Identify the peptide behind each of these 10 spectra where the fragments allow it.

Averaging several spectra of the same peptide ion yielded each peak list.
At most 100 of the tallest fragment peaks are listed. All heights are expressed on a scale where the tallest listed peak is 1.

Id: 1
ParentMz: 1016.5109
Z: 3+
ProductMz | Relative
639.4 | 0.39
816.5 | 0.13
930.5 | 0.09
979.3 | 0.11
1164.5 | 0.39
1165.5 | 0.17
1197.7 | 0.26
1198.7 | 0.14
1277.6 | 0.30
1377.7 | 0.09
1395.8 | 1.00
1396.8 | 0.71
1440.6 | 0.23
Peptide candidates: {"Q[-17.0265]HQSADNSQGQLYIVPTPIGNLADITQR": "probable"}
Labelled peaks: 639.4 [b12²⁺] | 816.5 [y7] | 930.5 [y8] | 979.3 [b9] | 1164.5 [b11] | 1165.5 [b11 isotope] | 1197.7 [y11] | 1198.7 [y11 isotope] | 1277.6 [b12] | 1377.7 [y13-H2O] | 1395.8 [y13] | 1396.8 [y13 isotope] | 1440.6 [b13]

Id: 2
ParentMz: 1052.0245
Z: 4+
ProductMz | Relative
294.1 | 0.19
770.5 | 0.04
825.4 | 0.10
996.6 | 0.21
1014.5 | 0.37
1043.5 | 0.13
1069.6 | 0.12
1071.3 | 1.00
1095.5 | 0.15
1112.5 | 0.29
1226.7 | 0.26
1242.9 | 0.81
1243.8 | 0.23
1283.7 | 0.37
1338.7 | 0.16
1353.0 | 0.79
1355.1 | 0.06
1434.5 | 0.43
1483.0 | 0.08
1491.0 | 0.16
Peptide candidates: {"QFGPFVSDYAILYGYSQQVNQAMDSGLRPVVDSVNAIR": "uncertain"}
Labelled peaks: 1069.6 [y10] | 1071.3 [y20²⁺] | 1095.5 [b10-NH3] | 1112.5 [b10] | 1242.9 [y23²⁺] | 1338.7 [y12 or b12] | 1353.0 [y25²⁺] | 1434.5 [y26²⁺ or b26²⁺] | 1483.0 [y14] | 1491.0 [y27²⁺ or b27²⁺]

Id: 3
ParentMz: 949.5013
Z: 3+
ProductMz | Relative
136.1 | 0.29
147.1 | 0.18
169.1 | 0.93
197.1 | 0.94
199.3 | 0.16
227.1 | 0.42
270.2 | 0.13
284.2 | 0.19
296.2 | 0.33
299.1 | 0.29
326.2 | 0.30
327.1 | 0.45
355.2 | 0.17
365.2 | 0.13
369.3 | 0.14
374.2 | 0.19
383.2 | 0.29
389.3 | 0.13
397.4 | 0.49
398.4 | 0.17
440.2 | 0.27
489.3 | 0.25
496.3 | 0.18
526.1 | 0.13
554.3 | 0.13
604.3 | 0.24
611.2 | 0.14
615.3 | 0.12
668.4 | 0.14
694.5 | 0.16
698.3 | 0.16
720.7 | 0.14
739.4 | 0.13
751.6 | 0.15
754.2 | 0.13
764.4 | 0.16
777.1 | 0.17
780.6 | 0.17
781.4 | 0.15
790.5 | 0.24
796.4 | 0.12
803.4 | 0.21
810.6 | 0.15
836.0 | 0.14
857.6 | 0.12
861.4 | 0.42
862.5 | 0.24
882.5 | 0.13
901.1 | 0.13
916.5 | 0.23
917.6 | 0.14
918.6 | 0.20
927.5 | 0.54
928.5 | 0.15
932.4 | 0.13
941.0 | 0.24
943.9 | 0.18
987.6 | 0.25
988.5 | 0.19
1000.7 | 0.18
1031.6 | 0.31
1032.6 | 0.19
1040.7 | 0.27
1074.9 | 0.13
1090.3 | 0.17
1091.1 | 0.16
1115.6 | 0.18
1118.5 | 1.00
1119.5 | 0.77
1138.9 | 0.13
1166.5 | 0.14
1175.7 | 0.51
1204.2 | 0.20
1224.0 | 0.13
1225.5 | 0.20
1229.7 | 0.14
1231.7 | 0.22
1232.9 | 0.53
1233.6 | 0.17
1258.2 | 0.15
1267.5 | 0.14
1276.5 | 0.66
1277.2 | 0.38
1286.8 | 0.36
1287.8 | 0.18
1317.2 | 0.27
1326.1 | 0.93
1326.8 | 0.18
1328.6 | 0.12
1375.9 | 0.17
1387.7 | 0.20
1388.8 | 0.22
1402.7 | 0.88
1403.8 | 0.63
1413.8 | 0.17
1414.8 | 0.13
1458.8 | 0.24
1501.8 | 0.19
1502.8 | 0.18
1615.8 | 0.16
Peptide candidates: {"PVVSDGLVLIHTSN[+0.9840]GQLQALNEADGAVK": "probable"}
Labelled peaks: 147.1 [y1] | 169.1 [a2] | 197.1 [b2] | 296.2 [b3] | 299.1 [y3-H2O] | 365.2 [b4-H2O] | 374.2 [y4] | 383.2 [b4] | 489.3 [y5] | 668.4 [b7] | 803.4 [y8] | 857.6 [b17-H2O²⁺] | 916.5 [y9] | 917.6 [y9 isotope] | 927.5 [y18²⁺] | 943.9 [precursor-H2O³⁺] | 987.6 [y10] | 988.5 [y10 isotope] | 1040.7 [y20²⁺] | 1090.3 [y21²⁺] | 1115.6 [y11] | 1231.7 [b12] | 1232.9 [y24²⁺] | 1276.5 [y25²⁺] | 1326.1 [y26²⁺] | 1413.8 [y14] | 1414.8 [y14 isotope] | 1615.8 [y16]

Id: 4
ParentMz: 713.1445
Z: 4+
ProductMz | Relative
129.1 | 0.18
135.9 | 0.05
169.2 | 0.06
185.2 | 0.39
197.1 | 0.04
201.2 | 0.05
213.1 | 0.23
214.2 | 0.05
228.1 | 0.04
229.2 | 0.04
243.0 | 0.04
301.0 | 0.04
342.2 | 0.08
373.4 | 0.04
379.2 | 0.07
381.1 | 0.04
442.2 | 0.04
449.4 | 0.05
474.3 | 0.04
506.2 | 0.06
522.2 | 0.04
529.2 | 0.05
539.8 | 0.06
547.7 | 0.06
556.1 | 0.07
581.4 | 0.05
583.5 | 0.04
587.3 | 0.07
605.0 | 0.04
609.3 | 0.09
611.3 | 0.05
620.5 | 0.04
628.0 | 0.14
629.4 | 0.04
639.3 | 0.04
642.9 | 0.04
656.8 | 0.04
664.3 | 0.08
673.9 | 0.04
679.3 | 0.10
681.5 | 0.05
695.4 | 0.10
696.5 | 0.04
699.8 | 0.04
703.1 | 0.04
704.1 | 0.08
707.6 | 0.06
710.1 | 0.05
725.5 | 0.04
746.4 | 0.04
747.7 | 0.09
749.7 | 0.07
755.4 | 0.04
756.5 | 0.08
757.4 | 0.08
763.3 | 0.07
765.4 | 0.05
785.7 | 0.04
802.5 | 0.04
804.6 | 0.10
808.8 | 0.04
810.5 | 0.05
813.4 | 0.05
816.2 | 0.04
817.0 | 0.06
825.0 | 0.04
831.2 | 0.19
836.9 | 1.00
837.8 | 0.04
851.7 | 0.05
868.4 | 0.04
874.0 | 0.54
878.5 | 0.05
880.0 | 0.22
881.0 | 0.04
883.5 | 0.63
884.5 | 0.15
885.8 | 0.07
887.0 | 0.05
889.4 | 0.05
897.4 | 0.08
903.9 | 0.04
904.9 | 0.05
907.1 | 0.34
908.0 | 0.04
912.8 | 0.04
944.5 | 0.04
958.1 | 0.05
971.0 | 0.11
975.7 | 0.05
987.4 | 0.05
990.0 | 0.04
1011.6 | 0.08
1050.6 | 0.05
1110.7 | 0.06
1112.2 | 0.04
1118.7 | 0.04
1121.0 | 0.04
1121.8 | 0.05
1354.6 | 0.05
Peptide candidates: {"LVEPGLNWKPTFIDEVKPVNVEAVR": "secure"}
Labelled peaks: 185.2 [a2] | 213.1 [b2] | 342.2 [b3] | 474.3 [y4] | 609.3 [b6] | 695.4 [a7] | 747.7 [y19³⁺] | 804.6 [y21³⁺] | 836.9 [y22³⁺] | 874.0 [y23-H2O³⁺] | 880.0 [y23³⁺] | 883.5 [y8] | 884.5 [y8 isotope] | 907.1 [y16²⁺] | 971.0 [y17²⁺] | 1011.6 [y9] | 1110.7 [y10] | 1354.6 [y12]

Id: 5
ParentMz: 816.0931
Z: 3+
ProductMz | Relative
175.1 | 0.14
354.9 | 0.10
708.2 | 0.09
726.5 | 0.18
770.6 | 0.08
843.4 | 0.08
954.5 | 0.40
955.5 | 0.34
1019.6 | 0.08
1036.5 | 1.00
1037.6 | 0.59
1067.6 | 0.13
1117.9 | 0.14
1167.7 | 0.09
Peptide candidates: {"IVPLADDTILDLMPQAEIDAHR": "uncertain"}
Labelled peaks: 175.1 [y1] | 1019.6 [y9-NH3] | 1036.5 [y9] | 1037.6 [y9 isotope] | 1117.9 [y20²⁺] | 1167.7 [y10]

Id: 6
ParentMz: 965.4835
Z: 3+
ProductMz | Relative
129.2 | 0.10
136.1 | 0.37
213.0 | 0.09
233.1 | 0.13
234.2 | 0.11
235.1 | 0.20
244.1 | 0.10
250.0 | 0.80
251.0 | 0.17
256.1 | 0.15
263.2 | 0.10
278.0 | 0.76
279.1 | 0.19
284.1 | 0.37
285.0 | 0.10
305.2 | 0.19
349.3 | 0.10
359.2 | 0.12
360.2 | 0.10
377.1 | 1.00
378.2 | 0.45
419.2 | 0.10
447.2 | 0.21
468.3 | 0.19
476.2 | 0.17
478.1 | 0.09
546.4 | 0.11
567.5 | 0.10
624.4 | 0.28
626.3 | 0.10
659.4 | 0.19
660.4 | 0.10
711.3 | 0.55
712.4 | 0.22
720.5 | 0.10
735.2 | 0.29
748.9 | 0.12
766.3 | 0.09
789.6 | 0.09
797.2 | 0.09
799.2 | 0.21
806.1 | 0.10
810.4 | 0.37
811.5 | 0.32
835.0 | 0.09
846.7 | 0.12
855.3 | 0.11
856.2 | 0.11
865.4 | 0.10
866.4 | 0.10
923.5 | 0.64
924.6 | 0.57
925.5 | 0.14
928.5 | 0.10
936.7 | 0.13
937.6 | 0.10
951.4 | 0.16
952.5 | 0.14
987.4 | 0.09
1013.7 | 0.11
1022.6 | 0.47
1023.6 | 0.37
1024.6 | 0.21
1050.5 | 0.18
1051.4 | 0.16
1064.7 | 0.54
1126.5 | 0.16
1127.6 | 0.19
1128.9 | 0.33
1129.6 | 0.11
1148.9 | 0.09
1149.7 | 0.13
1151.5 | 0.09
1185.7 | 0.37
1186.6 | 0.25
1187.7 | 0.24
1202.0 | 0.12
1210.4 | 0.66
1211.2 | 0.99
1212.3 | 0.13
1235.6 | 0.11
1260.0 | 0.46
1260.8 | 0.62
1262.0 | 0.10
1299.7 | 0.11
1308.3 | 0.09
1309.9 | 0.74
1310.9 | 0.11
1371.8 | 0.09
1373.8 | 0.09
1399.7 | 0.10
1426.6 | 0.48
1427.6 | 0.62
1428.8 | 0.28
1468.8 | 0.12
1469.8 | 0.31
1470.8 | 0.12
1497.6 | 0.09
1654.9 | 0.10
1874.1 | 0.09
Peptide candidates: {"NYVVYETTRN[+0.9840]GQPWYVLVSGVYASK": "secure"}
Labelled peaks: 129.2 [y1-H2O] | 136.1 [imm(Y)] | 234.2 [y2] | 250.0 [a2] | 278.0 [b2] | 284.1 [y5²⁺] | 305.2 [y3] | 359.2 [b3-H2O] | 377.1 [b3] | 468.3 [y4] | 476.2 [b4] | 624.4 [y6] | 711.3 [y7] | 712.4 [y7 isotope] | 735.2 [y13²⁺] | 799.2 [y14²⁺] | 810.4 [y8] | 855.3 [b14²⁺] | 923.5 [y9] | 1013.7 [y18²⁺] | 1022.6 [y10] | 1023.6 [y10 isotope] | 1126.5 [b9] | 1128.9 [y20²⁺] | 1185.7 [y11] | 1186.6 [y11 isotope] | 1210.4 [y21²⁺] | 1260.0 [y22²⁺] | 1371.8 [y12] | 1426.6 [b12] | 1468.8 [y13]

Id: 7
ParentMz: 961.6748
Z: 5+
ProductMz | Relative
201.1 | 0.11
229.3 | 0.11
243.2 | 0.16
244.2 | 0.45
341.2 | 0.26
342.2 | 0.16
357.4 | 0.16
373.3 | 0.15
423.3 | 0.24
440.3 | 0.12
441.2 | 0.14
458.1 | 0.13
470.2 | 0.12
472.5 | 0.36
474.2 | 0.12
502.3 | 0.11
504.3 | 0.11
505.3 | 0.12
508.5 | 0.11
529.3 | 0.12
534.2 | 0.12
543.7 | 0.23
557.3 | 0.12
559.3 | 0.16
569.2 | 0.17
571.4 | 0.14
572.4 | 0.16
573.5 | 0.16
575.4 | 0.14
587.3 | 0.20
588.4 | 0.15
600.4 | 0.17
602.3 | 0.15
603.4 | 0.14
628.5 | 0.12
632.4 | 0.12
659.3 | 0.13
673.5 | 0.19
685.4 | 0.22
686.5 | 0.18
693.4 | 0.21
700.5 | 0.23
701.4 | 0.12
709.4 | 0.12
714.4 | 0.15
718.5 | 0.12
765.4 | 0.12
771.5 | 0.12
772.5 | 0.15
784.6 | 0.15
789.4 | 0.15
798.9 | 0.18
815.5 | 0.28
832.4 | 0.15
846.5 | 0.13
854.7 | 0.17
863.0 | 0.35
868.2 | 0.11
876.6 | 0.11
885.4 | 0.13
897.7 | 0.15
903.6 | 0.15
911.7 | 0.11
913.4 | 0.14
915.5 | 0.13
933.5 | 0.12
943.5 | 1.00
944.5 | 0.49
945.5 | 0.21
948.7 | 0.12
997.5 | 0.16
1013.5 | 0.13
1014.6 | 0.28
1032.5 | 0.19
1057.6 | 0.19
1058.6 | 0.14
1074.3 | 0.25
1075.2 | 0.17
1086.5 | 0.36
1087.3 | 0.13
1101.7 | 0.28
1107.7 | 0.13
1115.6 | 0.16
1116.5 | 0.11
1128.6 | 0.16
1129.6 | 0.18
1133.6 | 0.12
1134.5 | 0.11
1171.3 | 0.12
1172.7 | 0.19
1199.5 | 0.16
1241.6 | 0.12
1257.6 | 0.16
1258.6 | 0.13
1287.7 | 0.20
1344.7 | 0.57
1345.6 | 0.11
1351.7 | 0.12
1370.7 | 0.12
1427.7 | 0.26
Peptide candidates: {"LVGQSFTVTVPDHNTQPLETFAAQYGQGLSN[+0.9840]MLEAN[+0.9840]PGADVFLPK": "favoured", "LVGQSFTVTVPDHN[+0.9840]TQPLETFAAQYGQGLSN[+0.9840]MLEANPGADVFLPK": "outside chance", "LVGQSFTVTVPDHN[+0.9840]TQPLETFAAQYGQGLSNMLEAN[+0.9840]PGADVFLPK": "outside chance"}
Labelled peaks, taking the likeliest candidate: 244.2 [y2] | 357.4 [y3] | 472.5 [y9²⁺] | 504.3 [y4] | 632.4 [b6] | 718.5 [y6] | 789.4 [y7] | 798.9 [b15²⁺] | 815.5 [b8-NH3] | 832.4 [b8] | 846.5 [y8] | 863.0 [b16²⁺] | 911.7 [b17²⁺] | 915.5 [b9-H2O] | 933.5 [b9] | 943.5 [y9] | 944.5 [y9 isotope] | 1014.6 [b10-H2O] | 1032.5 [b10 or b19²⁺] | 1129.6 [y11 or b11]

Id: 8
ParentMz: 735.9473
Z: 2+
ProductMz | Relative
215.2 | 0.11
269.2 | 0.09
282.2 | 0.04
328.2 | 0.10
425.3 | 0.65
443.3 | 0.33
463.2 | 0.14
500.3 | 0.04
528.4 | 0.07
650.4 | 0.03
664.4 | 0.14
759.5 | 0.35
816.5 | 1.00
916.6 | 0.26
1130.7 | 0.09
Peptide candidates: {"IDLTIVGPEAPL[+6.0201]VK": "uncertain"}
Labelled peaks: 425.3 [b4-H2O] | 443.3 [b4] | 528.4 [a5] | 759.5 [y7] | 816.5 [y8]

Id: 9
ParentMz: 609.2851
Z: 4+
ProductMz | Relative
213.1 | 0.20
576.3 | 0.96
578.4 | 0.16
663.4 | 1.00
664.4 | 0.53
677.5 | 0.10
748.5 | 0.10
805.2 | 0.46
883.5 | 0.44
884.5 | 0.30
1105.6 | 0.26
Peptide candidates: {"KL[+6.0201]EHYAQNDPDAYGYSGALC[+57.0215]R": "probable"}
Labelled peaks: 576.3 [y5] | 663.4 [y6] | 664.4 [y6 isotope] | 677.5 [b5] | 748.5 [b6] | 805.2 [b14²⁺] | 883.5 [y8] | 884.5 [y8 isotope] | 1105.6 [b9]

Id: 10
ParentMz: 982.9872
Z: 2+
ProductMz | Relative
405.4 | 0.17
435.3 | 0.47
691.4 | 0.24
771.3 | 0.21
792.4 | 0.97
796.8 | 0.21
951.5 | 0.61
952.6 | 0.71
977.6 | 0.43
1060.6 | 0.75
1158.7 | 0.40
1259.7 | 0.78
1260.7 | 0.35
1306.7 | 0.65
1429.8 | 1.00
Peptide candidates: {"Q[-17.0265]GEHTGIQLILSGEESQR": "probable"}
Labelled peaks: 435.3 [b4] | 792.4 [y7] | 1060.6 [b10] | 1259.7 [y11] | 1429.8 [y13]

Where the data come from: The biological source of the sample is Escherichia coli. Tandem mass spectra were obtained by HCD. The fragment scans are low resolution (about ±0.5 m/z).